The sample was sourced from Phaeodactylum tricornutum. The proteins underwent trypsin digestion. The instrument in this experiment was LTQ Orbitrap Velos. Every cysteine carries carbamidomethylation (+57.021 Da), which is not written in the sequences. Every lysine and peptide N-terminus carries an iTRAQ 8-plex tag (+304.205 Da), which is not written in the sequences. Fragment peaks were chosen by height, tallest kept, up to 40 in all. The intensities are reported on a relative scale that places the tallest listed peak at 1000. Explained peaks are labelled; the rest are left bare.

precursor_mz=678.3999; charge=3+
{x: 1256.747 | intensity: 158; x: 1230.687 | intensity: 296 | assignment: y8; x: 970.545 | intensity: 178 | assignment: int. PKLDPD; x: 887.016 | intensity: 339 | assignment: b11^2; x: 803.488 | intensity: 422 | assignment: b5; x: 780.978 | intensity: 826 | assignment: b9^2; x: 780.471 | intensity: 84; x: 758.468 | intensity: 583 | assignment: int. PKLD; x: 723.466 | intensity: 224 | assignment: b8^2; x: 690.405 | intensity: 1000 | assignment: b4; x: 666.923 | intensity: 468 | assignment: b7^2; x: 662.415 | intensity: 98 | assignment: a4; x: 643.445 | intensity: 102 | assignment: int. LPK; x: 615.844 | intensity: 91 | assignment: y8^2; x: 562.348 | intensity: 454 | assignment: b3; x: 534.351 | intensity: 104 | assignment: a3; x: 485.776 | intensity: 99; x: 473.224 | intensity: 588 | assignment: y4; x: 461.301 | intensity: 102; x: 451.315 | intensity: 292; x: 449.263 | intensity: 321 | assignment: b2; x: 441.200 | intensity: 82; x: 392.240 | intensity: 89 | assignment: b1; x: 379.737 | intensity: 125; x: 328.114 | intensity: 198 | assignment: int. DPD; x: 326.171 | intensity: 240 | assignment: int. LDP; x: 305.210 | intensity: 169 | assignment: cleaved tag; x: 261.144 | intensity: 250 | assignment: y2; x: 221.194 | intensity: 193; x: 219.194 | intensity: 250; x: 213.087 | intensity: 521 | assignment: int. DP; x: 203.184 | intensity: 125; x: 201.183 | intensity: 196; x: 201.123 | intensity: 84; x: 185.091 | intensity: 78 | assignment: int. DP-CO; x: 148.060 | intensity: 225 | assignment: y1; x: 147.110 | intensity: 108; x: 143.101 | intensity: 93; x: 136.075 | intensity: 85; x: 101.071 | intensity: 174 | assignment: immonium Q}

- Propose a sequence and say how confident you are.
  SGLQLPKLDPDLE
Estimated confidence: near certain

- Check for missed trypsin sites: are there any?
  The enzyme failed to cut after K7, giving a count of 1.